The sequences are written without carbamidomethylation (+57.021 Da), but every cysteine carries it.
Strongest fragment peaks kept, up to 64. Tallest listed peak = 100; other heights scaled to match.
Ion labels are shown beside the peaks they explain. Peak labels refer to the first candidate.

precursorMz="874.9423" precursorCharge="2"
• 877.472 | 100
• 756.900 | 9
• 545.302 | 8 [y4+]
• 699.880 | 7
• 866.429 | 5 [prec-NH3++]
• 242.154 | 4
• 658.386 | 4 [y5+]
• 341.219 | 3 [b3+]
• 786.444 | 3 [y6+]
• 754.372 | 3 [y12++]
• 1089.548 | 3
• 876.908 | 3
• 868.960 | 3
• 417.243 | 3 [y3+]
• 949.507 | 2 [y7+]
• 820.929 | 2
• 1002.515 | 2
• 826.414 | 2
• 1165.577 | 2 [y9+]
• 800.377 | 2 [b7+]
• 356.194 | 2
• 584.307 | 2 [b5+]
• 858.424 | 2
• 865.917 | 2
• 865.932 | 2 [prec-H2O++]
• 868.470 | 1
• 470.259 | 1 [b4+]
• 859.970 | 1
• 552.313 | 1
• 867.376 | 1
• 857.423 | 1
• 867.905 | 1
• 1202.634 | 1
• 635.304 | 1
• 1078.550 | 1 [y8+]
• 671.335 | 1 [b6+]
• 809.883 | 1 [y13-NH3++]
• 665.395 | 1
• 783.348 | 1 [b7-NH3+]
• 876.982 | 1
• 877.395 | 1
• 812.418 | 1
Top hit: LQVENSEYQIQEIR
Assignment confidence: confident, 99%
Monoisotopic mass: 1747.8741 Da; Mass error: -2.3 ppm; Explained intensity: 22%; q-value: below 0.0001; Observed mass: 1747.870 Da

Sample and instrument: Organism(s): Flavobacterium sp. F52. Experimental condition: material: whole cells; medium: minimal A medium with glucose. Protease for the digest: trypsin. Acquisition instrument: Orbitrap Fusion.